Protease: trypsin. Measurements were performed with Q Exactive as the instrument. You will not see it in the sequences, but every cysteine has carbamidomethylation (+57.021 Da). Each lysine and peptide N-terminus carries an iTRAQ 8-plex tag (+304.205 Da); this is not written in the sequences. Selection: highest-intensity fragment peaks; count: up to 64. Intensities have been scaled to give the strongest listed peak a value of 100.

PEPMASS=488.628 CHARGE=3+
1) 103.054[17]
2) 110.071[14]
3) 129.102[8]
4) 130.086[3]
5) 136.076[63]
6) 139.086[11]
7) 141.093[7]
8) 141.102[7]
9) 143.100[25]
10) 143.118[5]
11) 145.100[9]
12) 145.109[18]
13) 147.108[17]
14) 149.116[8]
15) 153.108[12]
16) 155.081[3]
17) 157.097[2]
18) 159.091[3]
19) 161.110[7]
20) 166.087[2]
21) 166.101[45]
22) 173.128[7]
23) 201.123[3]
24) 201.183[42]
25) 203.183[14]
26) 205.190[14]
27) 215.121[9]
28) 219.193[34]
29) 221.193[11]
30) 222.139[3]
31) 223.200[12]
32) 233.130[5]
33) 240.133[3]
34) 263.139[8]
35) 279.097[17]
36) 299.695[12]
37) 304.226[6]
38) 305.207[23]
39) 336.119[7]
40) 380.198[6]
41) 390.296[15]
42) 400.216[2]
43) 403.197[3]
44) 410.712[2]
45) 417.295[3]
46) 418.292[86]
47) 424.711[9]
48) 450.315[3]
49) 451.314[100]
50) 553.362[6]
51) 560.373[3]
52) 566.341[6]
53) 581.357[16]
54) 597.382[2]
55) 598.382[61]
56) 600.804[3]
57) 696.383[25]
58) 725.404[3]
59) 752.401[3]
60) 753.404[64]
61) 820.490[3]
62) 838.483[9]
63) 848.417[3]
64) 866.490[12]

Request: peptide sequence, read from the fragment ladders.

The precursor has m/z 488.628 and charge 3+, which gives a neutral mass of 1462.862 Da.

Reading the b ions from the N-terminus, with a proton (1.007) as the start:
b1 418.292: +417.285 = L/I with the terminal +304.21
b2 581.357: +163.065 = Y
b3 696.383: +115.026 = D
b4 753.404: +57.021 = G
b5 866.490: +113.086 = L/I
Remaining mass between the last b ion and MH+ - H2O: 579.37 = a gap, perhaps F + K(+304.21)

These steps get as far as LYDGL<579.37>, leaving the gaps open. Mass does not tell L from I, so L stands for either.

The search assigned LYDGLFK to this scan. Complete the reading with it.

- FK(+304.21): calculated 579.369, observed 579.37
Peptide mass: 1462.865 Da (calculated).

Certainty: high, 95%
Fragment annotation: 136.08 Y immonium, 279.10 YD internal, 299.70 y2++, 336.12 YDG internal, 390.30 a1, 418.29 b1, 451.31 y1, 553.36 a2, 581.36 b2, 598.38 y2, 696.38 b3, 725.40 a4, 753.40 b4, 866.49 b5